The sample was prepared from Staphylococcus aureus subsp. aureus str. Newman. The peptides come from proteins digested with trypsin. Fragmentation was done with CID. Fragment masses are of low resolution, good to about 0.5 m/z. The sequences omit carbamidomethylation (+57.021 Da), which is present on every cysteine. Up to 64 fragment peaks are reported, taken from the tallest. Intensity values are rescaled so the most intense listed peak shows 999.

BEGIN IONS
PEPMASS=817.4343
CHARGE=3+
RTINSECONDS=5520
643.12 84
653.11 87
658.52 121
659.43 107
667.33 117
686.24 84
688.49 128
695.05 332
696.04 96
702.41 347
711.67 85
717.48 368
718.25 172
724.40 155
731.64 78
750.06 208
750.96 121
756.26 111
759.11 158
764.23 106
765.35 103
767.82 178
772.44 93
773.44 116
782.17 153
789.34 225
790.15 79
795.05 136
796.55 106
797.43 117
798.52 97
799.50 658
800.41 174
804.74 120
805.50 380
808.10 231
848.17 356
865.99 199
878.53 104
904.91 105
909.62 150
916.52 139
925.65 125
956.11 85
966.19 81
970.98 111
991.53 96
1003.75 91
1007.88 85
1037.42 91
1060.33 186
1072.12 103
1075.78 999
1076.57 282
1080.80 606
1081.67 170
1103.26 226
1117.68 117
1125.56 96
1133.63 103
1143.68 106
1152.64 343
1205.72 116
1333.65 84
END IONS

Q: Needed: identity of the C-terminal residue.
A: K = lysine.

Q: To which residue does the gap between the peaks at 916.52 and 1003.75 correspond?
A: They sit 87.23 apart, and that matches serine (S) (residue mass 87.03).

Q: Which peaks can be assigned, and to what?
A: 702.41 (y(6)), 1152.64 (b(22)^2), 1103.26 (b(21)^2), 865.99 (y(16)^2 or b(17)-H2O^2), 767.82 (b(15)^2), 724.40 (b(14)^2), 909.62 (y(17)^2), 916.52 (y(8)), 925.65 (b(18)^2), 1117.68 (y(11)), 667.33 (b(12)^2), 797.43 (y(7)-H2O), 1205.72 (b(11)), 1133.63 (y(21)^2), 991.53 (b(9)), 1003.75 (y(9)), 1333.65 (b(12)), 966.19 (y(18)^2)

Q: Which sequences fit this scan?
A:
#1 ALFSTISDRDVQGGSTITQQVVK, probability 99%

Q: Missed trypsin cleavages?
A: 1 skipped, after R9.